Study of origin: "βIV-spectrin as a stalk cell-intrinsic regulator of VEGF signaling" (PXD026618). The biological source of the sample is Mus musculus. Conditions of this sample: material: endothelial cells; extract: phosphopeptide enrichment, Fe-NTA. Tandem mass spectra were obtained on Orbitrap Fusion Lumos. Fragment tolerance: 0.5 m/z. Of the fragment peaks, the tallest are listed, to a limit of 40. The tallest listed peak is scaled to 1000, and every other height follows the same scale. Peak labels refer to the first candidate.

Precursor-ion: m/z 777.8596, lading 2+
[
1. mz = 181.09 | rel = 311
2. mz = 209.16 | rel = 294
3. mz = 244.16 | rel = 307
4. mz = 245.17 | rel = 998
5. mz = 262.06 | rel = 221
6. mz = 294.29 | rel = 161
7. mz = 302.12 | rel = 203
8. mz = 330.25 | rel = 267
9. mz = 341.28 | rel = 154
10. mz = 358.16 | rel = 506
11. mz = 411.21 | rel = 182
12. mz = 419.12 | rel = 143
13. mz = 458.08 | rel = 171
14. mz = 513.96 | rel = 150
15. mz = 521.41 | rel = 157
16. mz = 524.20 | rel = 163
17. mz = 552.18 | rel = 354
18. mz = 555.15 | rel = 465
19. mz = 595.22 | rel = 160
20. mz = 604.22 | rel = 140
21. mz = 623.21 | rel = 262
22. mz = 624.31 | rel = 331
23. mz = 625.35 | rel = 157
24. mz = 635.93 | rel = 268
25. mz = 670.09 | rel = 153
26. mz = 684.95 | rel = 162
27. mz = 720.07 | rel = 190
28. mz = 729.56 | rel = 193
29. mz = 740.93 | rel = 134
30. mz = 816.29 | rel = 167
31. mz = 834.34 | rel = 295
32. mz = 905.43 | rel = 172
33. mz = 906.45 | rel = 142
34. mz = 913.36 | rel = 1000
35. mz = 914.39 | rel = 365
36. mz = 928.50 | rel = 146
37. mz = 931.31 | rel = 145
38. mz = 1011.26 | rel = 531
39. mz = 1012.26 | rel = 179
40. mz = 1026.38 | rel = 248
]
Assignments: 244.16 = y2+ +PK, 411.21 = y3+ +S(ph), 914.39 = y8+, 1011.26 = y9+ +P, 684.95 = y12++ +PM(ox)L, 555.15 = y5-H3PO4+, 816.29 = y8-H3PO4+, 913.36 = y9-H3PO4+, 1026.38 = y10-H3PO4+, 513.96 = y10-H3PO4++, 623.21 = b6-H2O+, 1012.26 = y9+ isotope
Sequence: VSPM(ox)LPSSSLES(ph)PK (confidence 0.98)
Modifications: oxidation on M4 and phosphorylation on S12; Elemental formula: C63H108N15O26PS; Calculated mass: 1553.7048 Da; Backbone bonds with an ion: 5 of 13; Stretches of unproven order: V1-S2, P3-L5, S7-E11, P13-K14